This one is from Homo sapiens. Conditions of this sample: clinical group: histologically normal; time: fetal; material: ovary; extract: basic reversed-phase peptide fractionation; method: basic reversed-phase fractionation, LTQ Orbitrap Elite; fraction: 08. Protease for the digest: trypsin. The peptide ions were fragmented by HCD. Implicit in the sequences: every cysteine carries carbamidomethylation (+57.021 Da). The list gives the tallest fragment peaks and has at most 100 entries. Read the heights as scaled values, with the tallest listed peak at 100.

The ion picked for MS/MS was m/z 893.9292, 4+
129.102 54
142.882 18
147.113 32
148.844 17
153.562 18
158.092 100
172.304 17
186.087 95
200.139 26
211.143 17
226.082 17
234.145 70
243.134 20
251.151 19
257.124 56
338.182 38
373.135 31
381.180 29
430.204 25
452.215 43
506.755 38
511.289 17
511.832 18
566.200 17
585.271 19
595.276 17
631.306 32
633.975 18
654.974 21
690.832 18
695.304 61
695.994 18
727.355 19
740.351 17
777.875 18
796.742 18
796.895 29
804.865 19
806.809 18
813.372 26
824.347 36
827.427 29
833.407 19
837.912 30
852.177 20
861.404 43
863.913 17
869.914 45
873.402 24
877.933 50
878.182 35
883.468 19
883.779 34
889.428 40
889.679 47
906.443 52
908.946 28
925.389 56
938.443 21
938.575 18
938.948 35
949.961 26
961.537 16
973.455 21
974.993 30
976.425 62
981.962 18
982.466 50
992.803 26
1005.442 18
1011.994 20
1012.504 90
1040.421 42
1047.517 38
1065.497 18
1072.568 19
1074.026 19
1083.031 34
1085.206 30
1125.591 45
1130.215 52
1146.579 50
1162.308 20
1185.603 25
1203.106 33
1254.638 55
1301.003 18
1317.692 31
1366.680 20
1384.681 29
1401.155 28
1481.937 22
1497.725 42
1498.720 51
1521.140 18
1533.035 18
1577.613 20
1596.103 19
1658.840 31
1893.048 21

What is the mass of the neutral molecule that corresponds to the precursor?
The expression (m/z − 1.00728) × 4 evaluates to 3571.688 Da.

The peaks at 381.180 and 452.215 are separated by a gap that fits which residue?
They sit 71.035 apart, and that matches alanine (A) (residue mass 71.037).

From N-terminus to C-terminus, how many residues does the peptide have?
The peptide has 31 residues.

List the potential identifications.
NAALERVEELEENISHLSEKLQDTENEAM[Oxidation]SK (prob. 99%)

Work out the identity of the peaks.
147.113 y1 | 234.145 y2 | 381.180 y3 | 452.215 y4 | 695.304 y6 | 824.347 y7 | 925.389 y8 | 1040.421 y9 | 813.372 y14^2+ | 869.914 y15^2+ | 938.443 y16^2+ | 981.962 y17^2+ | 654.974 y17^3+ | 973.455 y25^3+ | 186.087 b2 | 257.124 b3 | 883.468 b8 | 1012.504 b9 | 506.755 b9^2+ | 1125.591 b10 | 1254.638 b11 | 1497.725 b13 | 1146.579 b20^2+ | 1203.106 b21^2+ | 129.102 y1-H2O | 631.306 y6-CH4SO | 976.425 y9-CH4SO | 804.865 y14-NH3^2+ | 837.912 y15-CH4SO^2+ | 861.404 y15-NH3^2+ | 906.443 y16-CH4SO^2+ | 949.961 y17-CH4SO^2+ | 1401.155 y24-H2O^2+ | 740.351 b13-H2O^2+ | 796.895 b14-H2O^2+ | 908.946 b16-H2O^2+ | 1074.026 b19-NH3^2+ | 1366.680 b24-NH3^2+ | 158.092 a2 | 877.933 parent-CH4SO^4+ | 889.428 parent-H2O^4+ | 889.679 parent-NH3^4+ | 243.134 LE internal | 251.151 HL internal | 338.182 ISH internal | 373.135 EEN internal | 878.182 parent-CH4SO^4+ isotope | 938.948 y16^2+ isotope | 1498.720 b13 isotope

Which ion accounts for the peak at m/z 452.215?
m/z 452.215 = y4; the last 4 residues (AMSK), charge 1+.

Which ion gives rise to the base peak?
Ion: a2. m/z: 158.092. Corresponds to the first 2 residues (NA), charge 1+, minus CO.